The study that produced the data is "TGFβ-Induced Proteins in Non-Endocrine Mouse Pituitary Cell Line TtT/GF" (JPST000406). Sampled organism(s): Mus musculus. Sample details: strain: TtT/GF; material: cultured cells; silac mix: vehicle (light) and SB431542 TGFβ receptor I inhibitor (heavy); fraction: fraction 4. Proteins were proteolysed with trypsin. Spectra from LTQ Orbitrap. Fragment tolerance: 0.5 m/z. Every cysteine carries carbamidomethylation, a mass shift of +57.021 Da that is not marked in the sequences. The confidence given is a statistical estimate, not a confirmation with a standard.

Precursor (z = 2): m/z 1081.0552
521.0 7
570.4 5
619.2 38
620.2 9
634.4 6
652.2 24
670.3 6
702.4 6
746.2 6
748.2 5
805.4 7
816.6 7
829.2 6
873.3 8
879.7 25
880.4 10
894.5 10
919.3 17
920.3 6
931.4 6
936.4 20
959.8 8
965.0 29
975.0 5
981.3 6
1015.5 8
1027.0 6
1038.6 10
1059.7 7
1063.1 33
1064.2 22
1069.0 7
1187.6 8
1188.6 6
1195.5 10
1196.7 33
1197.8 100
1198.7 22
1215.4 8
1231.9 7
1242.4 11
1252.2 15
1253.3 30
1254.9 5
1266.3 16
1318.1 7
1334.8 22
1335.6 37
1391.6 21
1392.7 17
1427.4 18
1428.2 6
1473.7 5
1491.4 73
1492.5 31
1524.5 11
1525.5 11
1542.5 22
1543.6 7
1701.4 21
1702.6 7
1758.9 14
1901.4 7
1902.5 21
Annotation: y5 = 619.2 | y5 M+1 = 620.2 | b7-18 = 652.2 | b7 = 670.3 | y13(2+) = 746.2 | y6 = 748.2 | y7 = 805.4 | y16(2+) = 879.7 | y8 = 919.3 | y8 M+1 = 920.3 | y17(2+) = 936.4 | y18(2+) = 965.0 | y19(2+) = 1015.5 | y10 = 1195.5 | b12 = 1242.4 | y11 = 1266.3 | y13-18 = 1473.7 | y13 = 1491.4 | y13 M+1 = 1492.5 | b15-18 = 1524.5 | b15 = 1542.5 | b15 M+1 = 1543.6 | y15 = 1701.4 | y15 M+1 = 1702.6 | y16 = 1758.9
Call: MTGLGPLPQALYNGEPFDLK (confidence 0.99)
Modifications: none; Chemical formula: C99H153N23O29S; Theoretical neutral mass: 2160.0925 Da; Matched intensity: 43%; Bond coverage: 12 of 19; Source protein: UDP-glucose:glycoprotein glucosyltransferase 1 (Uggt2, E9Q4X2); Residues: 602-621; Species: Mus musculus; Order taken from the database: P6-L7, P8-Q9, L11-Y12, P16-K20